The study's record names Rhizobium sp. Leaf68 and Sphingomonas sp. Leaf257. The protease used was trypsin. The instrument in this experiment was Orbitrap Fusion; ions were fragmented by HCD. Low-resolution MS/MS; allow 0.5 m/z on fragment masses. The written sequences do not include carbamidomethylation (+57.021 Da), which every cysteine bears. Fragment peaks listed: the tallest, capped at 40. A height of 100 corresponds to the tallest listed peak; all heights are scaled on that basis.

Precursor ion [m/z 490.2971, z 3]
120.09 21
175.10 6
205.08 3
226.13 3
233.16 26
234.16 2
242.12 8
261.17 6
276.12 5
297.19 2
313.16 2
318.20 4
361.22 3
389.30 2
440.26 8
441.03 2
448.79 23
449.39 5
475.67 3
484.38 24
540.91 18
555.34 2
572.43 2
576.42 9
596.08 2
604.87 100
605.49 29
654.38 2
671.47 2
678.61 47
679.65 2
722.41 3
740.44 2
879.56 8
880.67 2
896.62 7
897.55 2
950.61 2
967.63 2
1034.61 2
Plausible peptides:
  IFGAIAPQVAGIRR, probability 99%
Chemical formula: C67H113N21O16
Calculated mass: 1467.8674 Da
Precursor error: +1.4 ppm
Matched intensity: 73%
Precursor neutral mass: 1467.869 Da
Peak annotations:
imm(F): 120.09
y1: 175.10
a2: 233.16
b2: 261.17
y2-H2O: 313.16
b3: 318.20
b9-H2O²⁺ or y8-NH3²⁺: 440.26
y8²⁺: 448.79
y10²⁺: 540.91
y5: 572.43
y11²⁺: 576.42
y12²⁺: 604.87
y6: 671.47
y13²⁺: 678.61
b9-H2O or y8-NH3: 879.56
y8: 896.62
b9: 897.55
y9: 967.63